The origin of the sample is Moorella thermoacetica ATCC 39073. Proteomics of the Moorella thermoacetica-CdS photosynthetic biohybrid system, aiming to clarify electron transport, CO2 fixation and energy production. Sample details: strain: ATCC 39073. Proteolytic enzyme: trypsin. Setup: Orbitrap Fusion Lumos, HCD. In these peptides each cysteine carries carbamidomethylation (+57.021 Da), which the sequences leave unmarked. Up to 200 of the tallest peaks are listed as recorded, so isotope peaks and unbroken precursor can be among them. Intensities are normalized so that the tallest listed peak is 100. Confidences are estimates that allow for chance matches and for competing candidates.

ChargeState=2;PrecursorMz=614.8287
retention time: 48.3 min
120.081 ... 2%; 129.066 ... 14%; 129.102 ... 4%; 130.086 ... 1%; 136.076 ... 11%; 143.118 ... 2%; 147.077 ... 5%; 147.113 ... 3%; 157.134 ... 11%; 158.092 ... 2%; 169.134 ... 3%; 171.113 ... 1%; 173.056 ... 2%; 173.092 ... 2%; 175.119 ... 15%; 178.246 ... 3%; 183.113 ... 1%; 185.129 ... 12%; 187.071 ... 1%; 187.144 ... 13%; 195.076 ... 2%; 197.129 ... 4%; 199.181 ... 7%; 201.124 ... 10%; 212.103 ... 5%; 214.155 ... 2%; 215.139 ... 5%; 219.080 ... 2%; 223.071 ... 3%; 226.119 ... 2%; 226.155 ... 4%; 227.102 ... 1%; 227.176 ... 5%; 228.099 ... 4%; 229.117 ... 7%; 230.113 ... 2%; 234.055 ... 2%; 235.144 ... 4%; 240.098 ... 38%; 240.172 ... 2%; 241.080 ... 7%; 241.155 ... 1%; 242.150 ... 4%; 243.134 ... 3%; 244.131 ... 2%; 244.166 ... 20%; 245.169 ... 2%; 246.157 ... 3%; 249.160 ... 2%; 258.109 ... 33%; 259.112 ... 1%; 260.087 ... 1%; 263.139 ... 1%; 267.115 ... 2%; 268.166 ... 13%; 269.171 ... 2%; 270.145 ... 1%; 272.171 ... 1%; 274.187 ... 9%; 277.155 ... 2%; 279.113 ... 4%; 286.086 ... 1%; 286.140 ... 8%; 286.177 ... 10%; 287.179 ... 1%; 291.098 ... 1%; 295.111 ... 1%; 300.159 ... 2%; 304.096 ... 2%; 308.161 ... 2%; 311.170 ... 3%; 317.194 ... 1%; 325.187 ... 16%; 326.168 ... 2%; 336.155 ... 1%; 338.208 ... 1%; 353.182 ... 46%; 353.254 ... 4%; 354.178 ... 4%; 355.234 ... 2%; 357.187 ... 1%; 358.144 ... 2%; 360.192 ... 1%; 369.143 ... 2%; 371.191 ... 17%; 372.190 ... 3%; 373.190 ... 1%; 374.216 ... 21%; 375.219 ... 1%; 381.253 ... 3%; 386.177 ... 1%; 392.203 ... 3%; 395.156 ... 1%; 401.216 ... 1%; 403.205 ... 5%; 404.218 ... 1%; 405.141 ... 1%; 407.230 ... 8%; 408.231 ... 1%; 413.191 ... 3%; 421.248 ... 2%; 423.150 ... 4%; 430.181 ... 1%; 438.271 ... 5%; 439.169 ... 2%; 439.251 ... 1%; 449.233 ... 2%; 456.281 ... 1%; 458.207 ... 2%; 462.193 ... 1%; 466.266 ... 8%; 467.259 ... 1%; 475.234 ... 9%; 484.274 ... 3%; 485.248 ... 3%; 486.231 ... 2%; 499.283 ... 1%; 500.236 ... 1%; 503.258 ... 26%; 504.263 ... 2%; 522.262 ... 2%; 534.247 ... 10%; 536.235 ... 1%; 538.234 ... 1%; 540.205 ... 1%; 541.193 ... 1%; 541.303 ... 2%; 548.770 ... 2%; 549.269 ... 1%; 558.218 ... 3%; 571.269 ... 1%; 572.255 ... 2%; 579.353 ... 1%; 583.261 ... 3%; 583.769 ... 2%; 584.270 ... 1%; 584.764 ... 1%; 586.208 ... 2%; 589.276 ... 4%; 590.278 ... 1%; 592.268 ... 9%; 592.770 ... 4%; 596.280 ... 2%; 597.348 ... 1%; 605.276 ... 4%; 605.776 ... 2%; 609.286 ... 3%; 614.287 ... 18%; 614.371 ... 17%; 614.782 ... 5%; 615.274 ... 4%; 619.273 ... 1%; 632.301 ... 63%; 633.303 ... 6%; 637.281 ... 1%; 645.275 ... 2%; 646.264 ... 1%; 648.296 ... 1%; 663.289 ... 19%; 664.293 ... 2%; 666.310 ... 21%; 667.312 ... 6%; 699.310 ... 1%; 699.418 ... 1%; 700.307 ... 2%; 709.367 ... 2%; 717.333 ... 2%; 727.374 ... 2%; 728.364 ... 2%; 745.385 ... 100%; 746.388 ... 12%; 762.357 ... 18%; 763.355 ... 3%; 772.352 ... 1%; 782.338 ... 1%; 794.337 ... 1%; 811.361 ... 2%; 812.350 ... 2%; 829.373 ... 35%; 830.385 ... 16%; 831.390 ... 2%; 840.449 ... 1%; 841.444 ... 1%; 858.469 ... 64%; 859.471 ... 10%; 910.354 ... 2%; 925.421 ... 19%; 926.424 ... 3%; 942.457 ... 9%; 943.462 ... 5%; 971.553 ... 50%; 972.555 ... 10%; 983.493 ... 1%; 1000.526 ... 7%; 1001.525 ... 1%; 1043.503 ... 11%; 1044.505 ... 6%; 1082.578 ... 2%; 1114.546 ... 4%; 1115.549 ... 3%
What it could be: {"EQLLLEEGAAR": "confident, 99%"}
Mods: none
Chemical formula: C52H89N15O19
Calculated mass: 1227.6459 Da
Intensity explained: 48%
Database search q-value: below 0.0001
From protein: AAA+ ATPase domain-containing protein (Moth_0638, Q2RKS3)
Position in protein: 481-491
Species: Moorella thermoacetica
Precursor neutral mass: 1227.643 Da
Peaks accounted for:
- y(1), 175.119
- y(2), 246.157
- y(3), 317.194
- y(4), 374.216
- y(5), 503.258
- y(6), 632.301
- y(7), 745.385
- y(8), 858.469
- y(9), 971.553
- b(2), 258.109
- b(3), 371.191
- b(4), 484.274
- y(1)-17, 158.092
- y(4)-17, 357.187
- y(5)-18, 485.248
- y(5)-17, 486.231
- y(7)-18, 727.374
- y(7)-17, 728.364
- y(10)-17, 1082.578
- y(10)-18^2, 541.303
- b(2)-18, 240.098
- b(2)-17, 241.080
- b(3)-18, 353.182
- b(4)-18, 466.266
- b(5)-18, 579.353
- a(2), 230.113
- a(4), 456.281
- internal-GA, 129.066
- internal-EG, 187.071
- internal-LL-28, 199.181
- internal-QL-28, 214.155
- internal-LE-28, 215.139
- internal-LL, 227.176
- internal-QL, 242.150
- internal-LE, 243.134
- internal-QLL, 355.234
- b(2) 13C, 259.112
- y(4) 13C, 375.219
- y(5) 13C, 504.263
- y(6) 13C, 633.303
- y(7) 13C, 746.388
- y(8) 13C, 859.471
- y(9) 13C, 972.555
Likely also present: GDMYVEMGGNR, charge 2, m/z 614.76; its peaks: b(2) 173.056, b(3) 304.096, y(4) 403.205, y(5) 534.247, y(6) 663.289, y(7) 762.357, y(8) 925.421